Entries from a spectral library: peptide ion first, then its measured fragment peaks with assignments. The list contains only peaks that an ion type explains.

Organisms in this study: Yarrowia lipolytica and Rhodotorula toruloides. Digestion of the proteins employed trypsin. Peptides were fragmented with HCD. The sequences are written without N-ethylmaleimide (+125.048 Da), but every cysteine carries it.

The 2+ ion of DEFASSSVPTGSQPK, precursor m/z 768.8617
(714.370,100%) = y7
(1074.526,51%) = y11
(245.074,43%) = b2
(392.143,30%) = b3
(987.494,29%) = y10
(1145.561,25%) = y12
(900.462,19%) = y9
(244.163,18%) = y2
(120.079,18%) = imm(F)
(813.434,15%) = y8
(217.080,10%) = a2
(463.176,10%) = b4
(550.210,7%) = b5
(226.152,5%) = y2-H2O
Posterior probability: 99%

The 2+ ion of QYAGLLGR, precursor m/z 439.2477
(430.242,100%) = p-H2O++
(586.366,59%) = y6
(515.330,40%) = y5
(345.224,28%) = y3
(232.140,17%) = y2
(264.134,15%) = a2
(403.160,13%) = b4-NH3
(346.139,11%) = b3-NH3
(458.308,10%) = y4
(274.118,10%) = b2-H2O
(749.428,7%) = y7
(136.075,7%) = imm(Y)
(175.118,6%) = y1
(275.102,5%) = b2-NH3
(430.737,4%) = p-NH3++
(292.129,4%) = b2
(328.196,3%) = y3-NH3
(158.092,3%) = y1-NH3
(516.244,3%) = b5-NH3
(215.113,3%) = y2-NH3
(242.149,3%) = int(AGL)
(515.262,2%) = b5-H2O
(345.154,2%) = b3-H2O
Posterior probability: 99%

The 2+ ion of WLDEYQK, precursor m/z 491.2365
(682.302,100%) = y5
(795.385,84%) = y6
(159.090,58%) = imm(W)
(482.723,57%) = p-NH3++
(272.174,54%) = a2
(147.112,24%) = y1
(438.235,23%) = y3
(129.101,21%) = y1-H2O
(136.075,18%) = imm(Y)
(567.276,17%) = y4
(258.143,14%) = y2-NH3
(275.170,13%) = y2
(245.076,9%) = int(DE)
(130.085,8%) = y1-NH3
Posterior probability: 99%

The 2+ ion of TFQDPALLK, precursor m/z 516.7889
(221.128,100%) = a2
(784.454,63%) = y7
(541.371,42%) = y5
(656.397,24%) = y6
(767.430,23%) = y7-NH3
(249.123,20%) = b2
(120.080,11%) = imm(F)
(766.442,8%) = y7-H2O
(466.265,8%) = y8++
(147.112,6%) = y1
(383.727,6%) = y7-H2O++
(260.197,5%) = y2
(244.092,4%) = int(QD)
(373.281,4%) = y3
(276.134,4%) = int(FQ)
(392.733,4%) = y7++
(457.754,4%) = y8-NH3++
(282.181,3%) = int(PAL)
(129.102,3%) = y1-H2O
(931.521,3%) = y8
(271.188,3%) = y5++
(395.265,2%) = int(PALL)
(130.086,2%) = y1-NH3
(397.210,2%) = int(DPAL)
(284.125,2%) = int(DPA)
(507.784,2%) = p-H2O++
(492.204,2%) = b4
Posterior probability: 99%